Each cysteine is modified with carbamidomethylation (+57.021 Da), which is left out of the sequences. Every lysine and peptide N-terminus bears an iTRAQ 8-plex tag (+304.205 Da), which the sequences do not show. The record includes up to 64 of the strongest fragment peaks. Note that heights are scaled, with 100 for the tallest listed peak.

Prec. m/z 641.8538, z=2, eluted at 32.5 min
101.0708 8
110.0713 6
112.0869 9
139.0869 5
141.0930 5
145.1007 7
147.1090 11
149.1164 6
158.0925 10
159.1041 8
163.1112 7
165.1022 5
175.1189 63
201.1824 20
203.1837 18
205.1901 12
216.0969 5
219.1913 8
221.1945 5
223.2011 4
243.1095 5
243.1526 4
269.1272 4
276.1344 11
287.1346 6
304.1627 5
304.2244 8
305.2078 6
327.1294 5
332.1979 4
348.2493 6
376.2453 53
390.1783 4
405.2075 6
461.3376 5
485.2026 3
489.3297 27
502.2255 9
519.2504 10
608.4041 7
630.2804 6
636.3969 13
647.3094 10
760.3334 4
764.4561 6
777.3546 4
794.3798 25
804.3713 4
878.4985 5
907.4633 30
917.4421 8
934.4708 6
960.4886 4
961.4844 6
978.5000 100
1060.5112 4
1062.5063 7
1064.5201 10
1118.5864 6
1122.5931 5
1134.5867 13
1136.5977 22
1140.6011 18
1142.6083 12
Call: ALFQNTER (99%)
Elemental formula: C49[13C]7H91N16[15N]O17 | Precursor mass error: -4.2 ppm | Intensity explained: 47% | Bonds covered: 7 of 7 | Measured neutral mass: 1281.693 Da
Fragment matches: 101.0708 [imm Q]; 112.0869 [imm R-NH3]; 158.0925 [y1-NH3+]; 175.1189 [y1+]; 216.0969 [int NT]; 243.1095 [int QN]; 276.1344 [int FQ]; 287.1346 [y2-NH3+]; 304.1627 [y2+]; 348.2493 [a1+]; 376.2453 [b1+]; 390.1783 [int FQN]; 405.2075 [y3+]; 461.3376 [a2+]; 489.3297 [b2+]; 502.2255 [y4-NH3+]; 519.2504 [y4+]; 608.4041 [a3+]; 630.2804 [y5-NH3+]; 636.3969 [b3+]; 647.3094 [y5+]; 764.4561 [b4+]; 777.3546 [y6-NH3+]; 794.3798 [y6+]; 878.4985 [b5+]; 907.4633 [y7+]

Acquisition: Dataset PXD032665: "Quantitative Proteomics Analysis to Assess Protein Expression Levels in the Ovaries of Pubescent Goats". The sample was prepared from Capra hircus. Experimental condition: strain: Anhui white goat; material: ovary; itraq mix: prepubertal and pubertal ovaries. Cleavage enzyme: trypsin. Data acquired on Q Exactive HF.